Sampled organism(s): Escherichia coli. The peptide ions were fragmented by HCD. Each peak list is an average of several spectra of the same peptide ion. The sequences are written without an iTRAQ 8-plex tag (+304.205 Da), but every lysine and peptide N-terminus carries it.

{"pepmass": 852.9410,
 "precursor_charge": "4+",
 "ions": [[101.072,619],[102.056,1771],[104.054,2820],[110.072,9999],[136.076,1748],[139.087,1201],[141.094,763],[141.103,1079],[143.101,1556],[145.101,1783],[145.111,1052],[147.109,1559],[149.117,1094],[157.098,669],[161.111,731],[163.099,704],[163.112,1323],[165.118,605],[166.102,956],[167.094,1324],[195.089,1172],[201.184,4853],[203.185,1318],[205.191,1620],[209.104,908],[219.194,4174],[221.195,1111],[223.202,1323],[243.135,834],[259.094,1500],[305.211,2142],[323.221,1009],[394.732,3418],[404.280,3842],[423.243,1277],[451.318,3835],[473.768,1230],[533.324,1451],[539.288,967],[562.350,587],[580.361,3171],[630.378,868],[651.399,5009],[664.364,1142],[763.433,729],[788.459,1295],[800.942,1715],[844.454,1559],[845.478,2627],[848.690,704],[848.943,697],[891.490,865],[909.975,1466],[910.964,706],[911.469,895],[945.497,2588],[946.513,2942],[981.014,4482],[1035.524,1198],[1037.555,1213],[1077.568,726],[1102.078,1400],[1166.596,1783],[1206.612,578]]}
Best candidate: VEMVQIVRPEDSMAALEEMTGHAEK
P(correct): 0.99
Mods: only the fixed ones
Monoisotopic mass: 3407.7349 Da
Intensity explained: 66%
Source protein: Serine--tRNA ligase (serS, P0A8L1)
Position in protein: 290-314
Order taken from the database: I6-R8, P9-D11
Matched peaks: 110.072 [imm(H)]; 651.399 [y3]; 981.014 [b15++]; 404.280 [b1]; 451.318 [y1]; 394.732 [y4++]; 580.361 [y2]; 104.054 [imm(M)]; 845.478 [y5]; 945.497 [b14++]; 305.211 [whole tag]; 1166.596 [b18++]; 102.056 [imm(E)]; 800.942 [b11++]; 844.454 [b12++]; 259.094 [internal EE]; 909.975 [b13++]; 533.324 [b2]; 1102.078 [b17++]; 167.094 [internal GH-CO]; 788.459 [y4]; 423.243 [y5++]; 473.768 [y6++]; 1037.555 [b16++]; 195.089 [internal GH]; 664.364 [b3]; 539.288 [y7++]; 209.104 [internal HA]; 630.378 [b8++]; 891.490 [b5]; 243.135 [internal LE]; 763.433 [b4]; 1077.568 [y7]; 848.690 [precursor-NH3++++]; 848.943 [precursor-NH3++++ M+1]; 101.072 [imm(Q)]; 562.350 [y2-H2O]; 1206.612 [y8]